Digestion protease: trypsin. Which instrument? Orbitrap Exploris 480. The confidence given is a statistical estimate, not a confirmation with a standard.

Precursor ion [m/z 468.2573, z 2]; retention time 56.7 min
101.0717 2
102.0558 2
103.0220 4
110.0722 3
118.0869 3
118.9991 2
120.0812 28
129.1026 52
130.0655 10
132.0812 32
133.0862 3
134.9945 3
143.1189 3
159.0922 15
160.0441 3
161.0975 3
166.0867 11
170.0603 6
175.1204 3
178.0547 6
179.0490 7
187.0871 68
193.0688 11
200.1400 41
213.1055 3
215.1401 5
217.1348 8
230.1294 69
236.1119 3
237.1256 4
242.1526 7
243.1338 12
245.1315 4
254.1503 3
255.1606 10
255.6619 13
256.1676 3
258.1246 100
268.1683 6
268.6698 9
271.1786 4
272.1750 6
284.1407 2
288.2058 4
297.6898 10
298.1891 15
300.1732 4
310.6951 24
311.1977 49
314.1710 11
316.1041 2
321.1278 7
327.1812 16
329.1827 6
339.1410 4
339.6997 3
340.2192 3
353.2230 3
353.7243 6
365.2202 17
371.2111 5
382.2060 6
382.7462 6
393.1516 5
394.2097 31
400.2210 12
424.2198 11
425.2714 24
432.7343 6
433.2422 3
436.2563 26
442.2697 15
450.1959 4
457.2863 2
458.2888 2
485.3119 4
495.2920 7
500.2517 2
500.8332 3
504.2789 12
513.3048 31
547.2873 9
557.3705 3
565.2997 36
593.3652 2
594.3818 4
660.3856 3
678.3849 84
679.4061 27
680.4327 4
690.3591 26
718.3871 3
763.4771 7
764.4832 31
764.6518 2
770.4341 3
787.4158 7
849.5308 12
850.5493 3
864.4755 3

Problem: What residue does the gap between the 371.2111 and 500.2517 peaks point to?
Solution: Gap 129.0406: glutamate (E), residue mass 129.0426.

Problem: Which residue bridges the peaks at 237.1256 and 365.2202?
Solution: The residue mass of lysine (K) is 128.0950, which matches the gap of 128.0946.

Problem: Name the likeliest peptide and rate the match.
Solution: AWLEAKAF (near certain, 99%)

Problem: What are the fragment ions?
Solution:
m/z 102.06: imm E
m/z 120.08: imm F
m/z 159.09: imm W
m/z 166.09: y1
m/z 230.13: a2
m/z 237.13: y2
m/z 258.12: b2
m/z 271.18: int. AKA
m/z 314.17: int. LEA
m/z 329.18: int. EAK
m/z 339.70: y6²⁺
m/z 365.22: y3
m/z 371.21: b3
m/z 400.22: int. EAKA
m/z 424.22: y7-NH3²⁺
m/z 432.73: y7²⁺
m/z 436.26: y4
m/z 442.27: int. LEAK
m/z 500.25: b4
m/z 547.29: y5-H2O
m/z 565.30: y5
m/z 678.38: y6
m/z 864.48: y7